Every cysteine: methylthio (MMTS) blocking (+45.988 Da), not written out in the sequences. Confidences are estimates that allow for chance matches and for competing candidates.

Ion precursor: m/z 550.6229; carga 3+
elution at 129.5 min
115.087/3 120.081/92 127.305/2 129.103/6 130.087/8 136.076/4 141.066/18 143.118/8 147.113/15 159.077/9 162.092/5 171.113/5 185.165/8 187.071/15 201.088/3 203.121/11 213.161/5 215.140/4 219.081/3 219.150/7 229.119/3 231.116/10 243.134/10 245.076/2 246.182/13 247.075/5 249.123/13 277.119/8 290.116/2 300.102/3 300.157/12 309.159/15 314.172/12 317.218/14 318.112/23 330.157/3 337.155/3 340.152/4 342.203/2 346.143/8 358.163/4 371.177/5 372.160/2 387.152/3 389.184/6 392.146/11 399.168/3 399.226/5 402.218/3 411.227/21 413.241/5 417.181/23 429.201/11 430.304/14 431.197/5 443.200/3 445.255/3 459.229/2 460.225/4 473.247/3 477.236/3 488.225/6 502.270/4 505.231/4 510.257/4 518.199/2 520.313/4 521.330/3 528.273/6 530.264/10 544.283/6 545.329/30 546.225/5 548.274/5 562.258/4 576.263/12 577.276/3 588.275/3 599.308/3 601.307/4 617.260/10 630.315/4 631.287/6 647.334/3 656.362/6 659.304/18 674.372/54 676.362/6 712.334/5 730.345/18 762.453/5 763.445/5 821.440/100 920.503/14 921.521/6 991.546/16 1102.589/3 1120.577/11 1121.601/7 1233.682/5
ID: ADMVIEAVFEDLAVK
How sure: secure
Next best: -
Modified residues: none
Calculated monoisotopic mass: 1648.8382 Da
Mass error: +5.2 ppm
Share of listed intensity explained: 79%
Bond coverage: 13 of 14
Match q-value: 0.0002
From protein: Trifunctional enzyme subunit alpha, mitochondrial (Hadha, Q64428)
Location: 441-455
Fragment matches:
120.081,imm(F)
129.103,y1-H2O
130.087,y1-NH3
143.118,int AV-CO
147.113,y1
159.077,a2
171.113,int AV
185.165,int VI-CO
187.071,b2
201.088,int EA
203.121,int MV-CO
213.161,int VI
215.140,int IE-CO
219.081,int DM-CO
229.119,int DL
231.116,int MV
243.134,int IE
245.076,int ED
246.182,y2
247.075,int DM
249.123,int FE-CO
277.119,int FE
290.116,a3
300.102,b3-H2O
300.157,int EAV
314.172,int IEA
317.218,y3
318.112,b3
340.152,int EDL-H2O
342.203,int VIE
346.143,int DMV
358.163,int EDL
389.184,a4
392.146,int FED
399.168,b4-H2O
399.226,int DLAV
402.218,y7-H2O²⁺
411.227,y7²⁺
413.241,int VIEA
417.181,b4
429.201,int EDLA
430.304,y4
459.229,int DMVI
473.247,int MVIE
502.270,a5
505.231,int FEDL
530.264,b5
545.329,y5
656.362,y6-H2O
659.304,b6
674.372,y6
712.334,b7-H2O
730.345,b7
821.440,y7
920.503,y8
991.546,y9
1102.589,y10-H2O
1120.577,y10
1233.682,y11

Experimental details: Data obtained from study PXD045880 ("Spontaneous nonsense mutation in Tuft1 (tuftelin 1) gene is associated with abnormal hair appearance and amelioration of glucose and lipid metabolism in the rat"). Sample: Rattus norvegicus. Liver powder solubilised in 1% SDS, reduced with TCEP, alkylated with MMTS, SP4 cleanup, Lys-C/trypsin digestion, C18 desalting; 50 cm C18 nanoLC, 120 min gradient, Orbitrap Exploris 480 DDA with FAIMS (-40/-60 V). Recorded for this sample: strain: BXH6 recombinant inbred; material: liver; genotype: wild type. The peptides result from digestion with trypsin. Mass spectrometer: Orbitrap Exploris 480. Fragmentation method: HCD.